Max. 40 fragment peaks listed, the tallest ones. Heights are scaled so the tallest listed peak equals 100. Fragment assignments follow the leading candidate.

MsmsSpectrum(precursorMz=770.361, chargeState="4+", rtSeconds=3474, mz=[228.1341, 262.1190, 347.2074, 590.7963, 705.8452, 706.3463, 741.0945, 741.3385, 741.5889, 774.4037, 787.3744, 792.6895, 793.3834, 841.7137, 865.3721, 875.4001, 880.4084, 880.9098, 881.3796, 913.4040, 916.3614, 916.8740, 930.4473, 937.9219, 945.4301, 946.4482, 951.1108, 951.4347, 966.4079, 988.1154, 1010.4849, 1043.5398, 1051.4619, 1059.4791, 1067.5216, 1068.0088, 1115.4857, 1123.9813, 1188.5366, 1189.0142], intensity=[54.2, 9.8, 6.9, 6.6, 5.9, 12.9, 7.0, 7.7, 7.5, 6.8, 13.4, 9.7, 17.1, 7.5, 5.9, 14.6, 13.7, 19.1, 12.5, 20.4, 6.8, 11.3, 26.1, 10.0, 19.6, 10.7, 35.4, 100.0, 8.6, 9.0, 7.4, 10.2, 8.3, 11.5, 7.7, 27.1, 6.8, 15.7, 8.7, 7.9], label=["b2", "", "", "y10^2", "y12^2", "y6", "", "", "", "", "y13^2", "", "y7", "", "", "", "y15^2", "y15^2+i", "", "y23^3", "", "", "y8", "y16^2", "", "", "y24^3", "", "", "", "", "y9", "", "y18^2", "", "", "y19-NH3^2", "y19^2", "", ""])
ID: VQIDTFKENEN[+0.9840]GEYTEHLHSASC[+57.0215]QIK
Estimated probability: 98%
Mods: deamidation on N11 and carbamidomethylation on C23 | Chemical formula: C131H200N36O48S | Protein: Alpha-globin transcription factor CP2 (TFCP2, Q12800) | Position in protein: 211-236 | Organism: Homo sapiens | Order not fixed by the main ion series: V1-Q2, D4-K7, N9-E10, G12-E13, T15-E16, A21-K26

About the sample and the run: Biological source: Homo sapiens. Sample details: strain: LoVo. Enzyme used for proteolysis: trypsin. The method of fragmentation was HCD.